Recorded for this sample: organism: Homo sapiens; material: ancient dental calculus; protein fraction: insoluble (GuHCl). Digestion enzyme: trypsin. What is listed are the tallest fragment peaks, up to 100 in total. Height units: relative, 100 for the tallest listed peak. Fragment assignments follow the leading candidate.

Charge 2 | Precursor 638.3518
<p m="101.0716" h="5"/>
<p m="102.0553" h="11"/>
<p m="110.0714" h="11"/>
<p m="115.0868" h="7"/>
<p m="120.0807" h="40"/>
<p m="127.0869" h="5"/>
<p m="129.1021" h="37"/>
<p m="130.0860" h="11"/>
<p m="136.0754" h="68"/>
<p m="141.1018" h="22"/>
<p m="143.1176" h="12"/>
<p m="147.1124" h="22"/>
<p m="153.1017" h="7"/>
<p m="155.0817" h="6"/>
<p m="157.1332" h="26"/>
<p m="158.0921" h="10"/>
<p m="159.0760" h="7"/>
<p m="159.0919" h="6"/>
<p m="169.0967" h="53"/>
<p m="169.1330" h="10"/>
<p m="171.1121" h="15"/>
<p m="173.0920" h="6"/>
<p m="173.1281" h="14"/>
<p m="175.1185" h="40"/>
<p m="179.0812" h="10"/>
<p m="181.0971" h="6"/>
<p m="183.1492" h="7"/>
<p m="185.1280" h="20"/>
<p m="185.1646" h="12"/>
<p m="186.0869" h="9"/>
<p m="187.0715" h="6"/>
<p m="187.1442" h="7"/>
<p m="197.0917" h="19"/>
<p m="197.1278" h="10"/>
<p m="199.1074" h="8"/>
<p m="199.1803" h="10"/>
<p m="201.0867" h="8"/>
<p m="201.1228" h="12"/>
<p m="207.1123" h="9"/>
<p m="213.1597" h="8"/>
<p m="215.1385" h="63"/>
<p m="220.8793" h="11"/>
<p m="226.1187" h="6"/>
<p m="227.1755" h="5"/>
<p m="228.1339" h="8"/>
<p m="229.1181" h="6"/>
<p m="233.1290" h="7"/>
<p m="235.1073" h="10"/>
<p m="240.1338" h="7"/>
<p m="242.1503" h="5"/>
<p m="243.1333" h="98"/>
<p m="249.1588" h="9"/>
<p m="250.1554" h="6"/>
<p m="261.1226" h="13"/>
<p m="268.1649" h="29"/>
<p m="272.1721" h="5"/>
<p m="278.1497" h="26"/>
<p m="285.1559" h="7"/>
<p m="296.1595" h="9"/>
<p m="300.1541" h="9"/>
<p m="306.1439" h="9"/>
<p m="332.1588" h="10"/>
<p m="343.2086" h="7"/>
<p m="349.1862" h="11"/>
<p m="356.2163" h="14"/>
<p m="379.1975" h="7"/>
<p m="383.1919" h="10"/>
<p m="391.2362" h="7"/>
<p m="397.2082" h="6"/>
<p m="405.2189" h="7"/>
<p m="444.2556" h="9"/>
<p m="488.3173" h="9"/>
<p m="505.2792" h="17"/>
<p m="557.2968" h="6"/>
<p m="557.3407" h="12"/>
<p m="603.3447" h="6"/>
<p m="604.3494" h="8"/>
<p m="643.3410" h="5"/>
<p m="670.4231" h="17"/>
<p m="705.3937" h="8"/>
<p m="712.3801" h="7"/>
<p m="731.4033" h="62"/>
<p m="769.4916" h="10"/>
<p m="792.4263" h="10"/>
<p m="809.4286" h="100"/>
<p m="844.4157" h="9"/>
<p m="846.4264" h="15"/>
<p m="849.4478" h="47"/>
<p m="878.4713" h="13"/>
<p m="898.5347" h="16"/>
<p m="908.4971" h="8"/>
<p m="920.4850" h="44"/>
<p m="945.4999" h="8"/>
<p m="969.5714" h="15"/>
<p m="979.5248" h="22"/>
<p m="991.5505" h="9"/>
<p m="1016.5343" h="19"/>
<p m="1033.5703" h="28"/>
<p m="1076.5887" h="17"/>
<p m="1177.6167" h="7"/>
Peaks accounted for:
102.0553	Imm-E
129.1021	y1-H2O
130.0860	y1-NH3
147.1124	y1
215.1385	a2
242.1503	internal-LAG
243.1333	b2
261.1226	y2-NH3
278.1497	y2
356.2163	b3
391.2362	y3
505.2792	y4
604.3494	y5
705.3937	y6
792.4263	y7
849.4478	y8
920.4850	y9
1016.5343	y10-NH3
1033.5703	y10
Likeliest peptide: LELAGSTVNLMK (confidence 99%)
Elemental formula: C55H98N14O18S | Calculated mass: 1274.6904 Da | Precursor error: -1.1 ppm | Measured neutral mass: 1274.689 Da | Order not fixed by the main ion series: L1-E2